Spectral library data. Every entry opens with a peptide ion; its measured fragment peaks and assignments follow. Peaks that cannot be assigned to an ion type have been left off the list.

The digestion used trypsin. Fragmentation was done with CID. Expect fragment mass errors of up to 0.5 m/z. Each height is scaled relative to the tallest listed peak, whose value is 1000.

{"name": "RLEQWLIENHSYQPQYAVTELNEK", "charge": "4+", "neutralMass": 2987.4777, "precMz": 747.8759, "ms2": [[390.2, 72, "y3"], [503.3, 59, "y4"], [533.9, 40, "y9 2+"], [614.3, 37, "y5-H2O"], [632.4, 144, "y5"], [641.9, 194, "b15 3+"], [646.5, 231, "y11 2+"], [696.3, 924, "b16 3+ or b5-NH3"], [710.4, 48, "y12 2+"], [719.8, 519, "b17 3+"], [733.4, 348, "y6"], [734.4, 93, "y6 iso1"], [785.5, 92, "b12 2+"], [786.6, 238, "b19 3+"], [829.5, 97, "b20 3+"], [832.4, 206, "y7"], [833.4, 84, "y7 iso1"], [849.6, 1000, "b13 2+"], [867.3, 201, "b21 3+"], [903.4, 147, "y8"], [904.5, 89, "y8 iso1"], [948.3, 100, "b23 3+"], [962.1, 423, "b15 2+"], [1043.6, 124, "b16 2+"], [1048.5, 40, "y9-H2O"], [1066.4, 130, "y9"], [1067.5, 68, "y9 iso1"], [1079.3, 196, "b17 2+"]]}
Conf.: near certain, 99%

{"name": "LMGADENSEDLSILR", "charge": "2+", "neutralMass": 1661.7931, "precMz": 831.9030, "ms2": [[488.3, 249, "b5 or y4"], [617.3, 260, "b6"], [709.7, 639, "y13 2+"], [716.4, 289, "y6"], [731.4, 374, "b7"], [822.6, 1000, "precursor-H2O 2+"], [932.5, 227, "y8"], [1046.5, 531, "y9"], [1047.7, 275, "y9 iso1"], [1290.7, 321, "y11"]]}
Conf.: near certain, 99%

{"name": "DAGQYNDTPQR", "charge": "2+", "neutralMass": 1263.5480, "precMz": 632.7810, "ms2": [[372.1, 132, "b4"], [400.2, 562, "y3"], [401.2, 92, "y3 iso1"], [501.2, 223, "y4"], [511.2, 105, "y8 2+"], [575.4, 141, "y10 2+"], [599.2, 171, "y5-NH3"], [623.4, 1000, "precursor-H2O 2+"], [730.3, 276, "y6"], [764.3, 136, "b7"], [848.2, 128, "b8-NH3"], [865.4, 391, "b8"], [893.3, 393, "y7"], [894.3, 128, "y7 iso1"]]}
Conf.: near certain, 99%

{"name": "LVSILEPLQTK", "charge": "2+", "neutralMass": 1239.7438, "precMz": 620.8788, "ms2": [[526.3, 107, "b5"], [586.3, 370, "y5"], [587.1, 132, "y5 iso1"], [611.4, 1000, "precursor-H2O 2+"], [655.4, 98, "b6"], [715.4, 298, "y6"], [716.3, 135, "y6 iso1"], [828.4, 211, "y7"], [829.5, 133, "y7 iso1"], [1028.6, 257, "y9"]]}
Conf.: near certain, 99%